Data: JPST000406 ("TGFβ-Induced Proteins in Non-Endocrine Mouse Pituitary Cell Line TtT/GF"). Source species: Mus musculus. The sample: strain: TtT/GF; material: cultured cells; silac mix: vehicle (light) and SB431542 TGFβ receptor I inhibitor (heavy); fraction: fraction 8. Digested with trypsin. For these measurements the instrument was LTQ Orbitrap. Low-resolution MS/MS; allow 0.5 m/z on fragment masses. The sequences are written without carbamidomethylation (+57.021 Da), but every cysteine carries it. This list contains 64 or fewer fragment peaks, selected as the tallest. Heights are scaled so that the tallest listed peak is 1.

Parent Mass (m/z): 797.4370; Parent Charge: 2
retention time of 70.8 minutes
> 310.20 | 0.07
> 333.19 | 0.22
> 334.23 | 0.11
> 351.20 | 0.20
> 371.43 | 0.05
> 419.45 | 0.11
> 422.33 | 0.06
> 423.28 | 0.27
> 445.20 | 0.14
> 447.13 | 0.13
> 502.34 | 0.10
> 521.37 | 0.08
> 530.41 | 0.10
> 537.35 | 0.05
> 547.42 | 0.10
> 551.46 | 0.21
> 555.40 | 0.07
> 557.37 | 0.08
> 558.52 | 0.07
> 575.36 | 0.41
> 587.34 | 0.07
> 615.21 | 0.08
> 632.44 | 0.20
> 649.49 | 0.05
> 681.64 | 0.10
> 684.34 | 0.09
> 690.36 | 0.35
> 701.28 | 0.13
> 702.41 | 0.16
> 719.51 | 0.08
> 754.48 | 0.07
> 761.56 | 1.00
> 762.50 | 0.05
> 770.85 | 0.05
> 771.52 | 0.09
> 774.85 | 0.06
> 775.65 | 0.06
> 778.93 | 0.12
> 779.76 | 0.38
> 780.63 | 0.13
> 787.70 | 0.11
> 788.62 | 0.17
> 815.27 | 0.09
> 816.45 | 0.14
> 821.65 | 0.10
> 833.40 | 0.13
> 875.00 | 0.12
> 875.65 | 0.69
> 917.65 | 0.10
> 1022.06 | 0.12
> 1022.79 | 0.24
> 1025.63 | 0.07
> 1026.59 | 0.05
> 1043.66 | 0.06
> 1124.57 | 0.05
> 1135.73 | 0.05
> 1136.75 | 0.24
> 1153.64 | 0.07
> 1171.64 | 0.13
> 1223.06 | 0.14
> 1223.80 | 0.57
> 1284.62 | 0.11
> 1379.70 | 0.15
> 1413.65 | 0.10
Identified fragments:
310.20,y2 +ER(+6)
423.28,y3 +I
551.46,y4 +Q
761.56,y6 +PL
875.65,y7 +N
1022.79,y8 +F
1136.75,y9 +N
1223.80,y10 +S
1379.70,y12 +GV
690.36,y12(2+)
371.43,b4
719.51,b7 +SNF
833.40,b8 +N
1043.66,b10 +PL
1171.64,b11 +Q
1284.62,b12 +I
1413.65,b13 +E
681.64,y12-H2O(2+)
555.40,b6-NH3
702.41,b7-NH3
816.45,b8-NH3
1025.63,b10-H2O
1153.64,b11-H2O
788.62,p-H2O(2+)
762.50,y6 iso1
Candidates, best first:
1. TIGVSNFNPLQIER(+6) (99%)
PTMs: a heavy SILAC label on R14
Formula: C64[13C]6H114N20O22
Calculated monoisotopic mass: 1592.8618 Da
Mass error: -1.5 ppm
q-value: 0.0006
Species: Mus musculus
Measured neutral mass: 1592.859 Da
Order taken from the database: T1-I2, G3-V4, P9-L10